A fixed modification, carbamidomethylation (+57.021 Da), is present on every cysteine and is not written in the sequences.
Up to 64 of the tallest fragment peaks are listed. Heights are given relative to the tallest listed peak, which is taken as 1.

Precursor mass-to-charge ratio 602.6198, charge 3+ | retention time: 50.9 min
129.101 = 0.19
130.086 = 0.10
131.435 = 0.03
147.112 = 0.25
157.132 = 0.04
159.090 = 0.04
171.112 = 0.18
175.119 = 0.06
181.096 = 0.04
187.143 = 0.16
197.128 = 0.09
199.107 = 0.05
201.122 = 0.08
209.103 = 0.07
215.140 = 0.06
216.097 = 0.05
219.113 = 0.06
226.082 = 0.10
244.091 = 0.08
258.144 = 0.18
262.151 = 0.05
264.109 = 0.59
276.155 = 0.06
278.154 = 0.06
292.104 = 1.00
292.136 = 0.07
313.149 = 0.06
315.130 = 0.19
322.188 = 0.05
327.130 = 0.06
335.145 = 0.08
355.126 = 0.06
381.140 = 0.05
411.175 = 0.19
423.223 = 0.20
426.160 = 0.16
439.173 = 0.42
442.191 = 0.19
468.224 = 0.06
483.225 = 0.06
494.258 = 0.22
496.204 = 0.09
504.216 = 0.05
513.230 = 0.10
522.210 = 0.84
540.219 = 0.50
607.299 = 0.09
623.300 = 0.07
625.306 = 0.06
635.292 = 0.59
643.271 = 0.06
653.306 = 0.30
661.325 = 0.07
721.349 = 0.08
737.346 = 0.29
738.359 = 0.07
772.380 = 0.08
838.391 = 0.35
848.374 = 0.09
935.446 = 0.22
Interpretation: D(-h2o)GHFTLFAPTNEAFEK
Assignment confidence: good, 85%
Modifications: dehydration on D1
Calculated mass: 1804.8420 Da
Mass error: -2.5 ppm
Species: Homo sapiens
Precursor neutral mass: 1804.838 Da
Assigned peaks: y1-H2O = 129.101, y1-NH3 = 130.086, y1 = 147.112, int. PT-CO = 171.112, int. PT-H2O = 181.096, int. TL-CO = 187.143, int. TL-H2O = 197.128, int. PT = 199.107, int. TL = 215.140, int. TN = 216.097, int. FA = 219.113, int. NE-H2O = 226.082, int. NE = 244.091, y2-H2O = 258.144, a3 = 264.109, y2 = 276.155, b3 = 292.104, int. PTN = 313.149, int. NEA = 315.130, a4 = 411.175, y3 = 423.223, b4 = 439.173, int. PTNE = 442.191, y8^2 = 468.224, y4 = 494.258, int. PTNEA = 513.230, b5-H2O = 522.210, b5 = 540.219, y5 = 623.300, y11-NH3^2 = 625.306, b6-H2O = 635.292, b6 = 653.306, y6 = 737.346, y7 = 838.391, y8 = 935.446

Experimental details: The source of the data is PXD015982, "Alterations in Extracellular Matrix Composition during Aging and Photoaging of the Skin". The sample was prepared from Homo sapiens. Recorded for this sample: material: skin, hip. The peptides result from digestion with trypsin. Instrument | LTQ Orbitrap Velos.